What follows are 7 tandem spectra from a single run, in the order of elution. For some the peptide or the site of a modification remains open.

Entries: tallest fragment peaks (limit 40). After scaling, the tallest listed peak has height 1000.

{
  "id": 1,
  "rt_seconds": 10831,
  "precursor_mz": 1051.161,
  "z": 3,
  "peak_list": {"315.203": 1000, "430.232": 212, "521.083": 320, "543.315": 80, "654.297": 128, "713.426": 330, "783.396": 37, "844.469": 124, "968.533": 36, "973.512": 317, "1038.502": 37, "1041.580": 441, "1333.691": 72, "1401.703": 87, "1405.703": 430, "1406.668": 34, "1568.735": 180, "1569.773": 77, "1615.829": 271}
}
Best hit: VKQGSGNFGYNAATGEYGDM[Oxidation]IEMGILDPAK at M+2 [0.85]
Monoisotopic mass: 3148.4482 Da
Share of listed intensity explained: 54%
Bonds covered: 8 of 29
Measured neutral mass: 3150.461 Da (M+2 peak)
Fragment annotation: 315.203 -> y3, 713.426 -> y7, 973.512 -> y9, 430.232 -> y4, 1568.735 -> y14, 844.469 -> y8, 543.315 -> y5, 1038.502 -> b10

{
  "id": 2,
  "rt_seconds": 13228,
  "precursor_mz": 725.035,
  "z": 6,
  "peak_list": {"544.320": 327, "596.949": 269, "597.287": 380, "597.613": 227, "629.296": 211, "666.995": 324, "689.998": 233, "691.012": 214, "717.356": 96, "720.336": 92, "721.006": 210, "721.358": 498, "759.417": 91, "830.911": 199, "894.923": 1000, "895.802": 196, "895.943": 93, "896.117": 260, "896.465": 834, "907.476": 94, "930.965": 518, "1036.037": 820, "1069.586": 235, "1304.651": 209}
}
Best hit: LRPHNQAHC[Carbamidomethyl]KDC[Carbamidomethyl]SLAPLC[Carbamidomethyl]LPLSLNLEDMDALDEIVKR at M+3 [0.90]
Monoisotopic mass: 4341.1490 Da
Share of listed intensity explained: 54%
Bonds covered: 9 of 36
Measured neutral mass: 4344.166 Da (M+3 peak)
Fragment annotation: 894.923 -> b15^2, 1036.037 -> y18^2, 930.965 -> y16^2, 597.287 -> b15^3 isotope, 666.995 -> b17^3, 596.949 -> b15^3, 629.296 -> b16^3, 1304.651 -> y11, 830.911 -> y14^2, 717.356 -> y12^2, 720.336 -> b18^3

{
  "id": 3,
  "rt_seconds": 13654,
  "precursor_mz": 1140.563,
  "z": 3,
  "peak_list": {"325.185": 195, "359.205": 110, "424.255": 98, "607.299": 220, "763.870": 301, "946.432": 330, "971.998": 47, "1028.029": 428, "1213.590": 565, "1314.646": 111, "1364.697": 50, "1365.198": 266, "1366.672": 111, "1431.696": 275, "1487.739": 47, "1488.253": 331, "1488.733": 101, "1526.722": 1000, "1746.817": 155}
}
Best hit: ASAGLILSEATSVSPMGVGYPDTPGIWNDEQVR at M+2 [0.60]
Measured neutral mass: 3418.667 Da (M+2 peak)
Fragment annotation: 1526.722 -> y13, 1213.590 -> y10, 946.432 -> y7, 763.870 -> y13^2, 607.299 -> y10^2, 1746.817 -> y15, 1314.646 -> y11

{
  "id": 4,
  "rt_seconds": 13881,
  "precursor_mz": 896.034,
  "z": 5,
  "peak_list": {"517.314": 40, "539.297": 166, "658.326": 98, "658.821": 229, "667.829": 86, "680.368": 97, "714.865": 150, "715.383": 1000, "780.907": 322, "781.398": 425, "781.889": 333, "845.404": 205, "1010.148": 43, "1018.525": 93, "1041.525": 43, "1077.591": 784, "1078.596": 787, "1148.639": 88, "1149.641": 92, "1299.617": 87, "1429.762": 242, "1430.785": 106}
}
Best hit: LPYGPDTTPVEEFNFVESVDGRDHNKYLWMNAAYALGTR at M+3 [0.55]
Measured neutral mass: 4475.134 Da (M+3 peak)
Fragment annotation: 845.404 -> b8, 680.368 -> y6, 1299.617 -> b12, 1041.525 -> b10, 517.314 -> y5

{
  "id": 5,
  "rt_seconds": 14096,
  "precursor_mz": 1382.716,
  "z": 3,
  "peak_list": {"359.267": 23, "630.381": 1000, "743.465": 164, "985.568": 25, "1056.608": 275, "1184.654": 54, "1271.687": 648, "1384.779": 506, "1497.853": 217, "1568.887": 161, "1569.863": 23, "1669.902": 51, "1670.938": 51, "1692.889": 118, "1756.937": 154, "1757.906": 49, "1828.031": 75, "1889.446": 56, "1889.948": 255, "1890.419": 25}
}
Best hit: IQDADFAAETAELSKQQTLQQASTAILSQANQLPSSVLK at M+2 [0.35] / VQDADFAAETAELTKQQTLQQASTAILSQANQLPSSVLK at M+2 [0.10] / IQDADFAAETAELSKQ[Deamidated]QTLQQASTAILSQANQLPSSVLK at M+1 [0.10] / IQDADFAAETAELSKQQ[Deamidated]TLQQASTAILSQANQLPSSVLK at M+1 [0.10]
Measured neutral mass: 4145.126 Da (M+2 peak)
Fragment annotation for the first candidate: 630.381 -> y6, 1271.687 -> y12, 1384.779 -> y13, 1056.608 -> y10, 1497.853 -> y14, 743.465 -> y7, 1568.887 -> y15, 1828.031 -> y18, 1184.654 -> y11, 1757.906 -> b33^2, 985.568 -> y9, 359.267 -> y3

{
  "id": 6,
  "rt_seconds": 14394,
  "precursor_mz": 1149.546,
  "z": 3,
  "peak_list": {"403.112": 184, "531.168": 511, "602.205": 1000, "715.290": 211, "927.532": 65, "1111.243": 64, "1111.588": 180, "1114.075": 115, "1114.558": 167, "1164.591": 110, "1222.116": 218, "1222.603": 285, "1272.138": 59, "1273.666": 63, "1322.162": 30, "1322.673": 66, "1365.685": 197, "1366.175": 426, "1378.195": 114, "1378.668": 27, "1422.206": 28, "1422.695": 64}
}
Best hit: C[Carbamidomethyl]MQQALATVDTPIDYLN[Deamidated]THGTSTPVGDVAEIK [0.55]
Measured neutral mass: 3445.616 Da
Fragment annotation: 602.205 -> b5-17, 531.168 -> b4-17, 1222.603 -> y23^2, 715.290 -> b6-17, 403.112 -> b3-17, 1114.558 -> y21^2, 1322.673 -> y25^2, 927.532 -> y9, 1273.666 -> y13, 1272.138 -> y24^2, 1378.668 -> b26-17^2

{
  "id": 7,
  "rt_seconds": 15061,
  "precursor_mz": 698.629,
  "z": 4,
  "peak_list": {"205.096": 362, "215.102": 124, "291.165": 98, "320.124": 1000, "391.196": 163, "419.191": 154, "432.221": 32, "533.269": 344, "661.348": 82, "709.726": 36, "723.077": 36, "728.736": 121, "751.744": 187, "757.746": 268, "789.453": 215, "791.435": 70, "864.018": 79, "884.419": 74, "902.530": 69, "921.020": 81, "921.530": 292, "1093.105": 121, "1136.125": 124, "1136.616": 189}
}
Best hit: GFDVVSGGTENHLFLLSLIKQEISGK at M+3 [0.75] / GFDVVSGGTEN[Deamidated]HLFLLSLIKQEISGK at M+2 [0.15]
Measured neutral mass: 2790.487 Da (M+3 peak)
Fragment annotation for the first candidate: 320.124 -> b3, 205.096 -> b2, 757.746 -> y21^3, 1136.616 -> y21^2 isotope, 391.196 -> a4, 419.191 -> b4, 1136.125 -> y21^2, 215.102 -> int. DV, 728.736 -> y20^3, 291.165 -> y3, 661.348 -> y6, 902.530 -> y8, 709.726 -> y19^3

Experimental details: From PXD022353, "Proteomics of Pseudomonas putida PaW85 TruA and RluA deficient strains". The material is from Pseudomonas putida KT2440. Sample details: strain: PaW85 (KT2440 isogenic); material: whole cells; genotype: truA deletion; medium: M9 glucose + casamino acids; time: mid-log phase. The enzyme used for digestion was trypsin. Spectra from LTQ Orbitrap XL.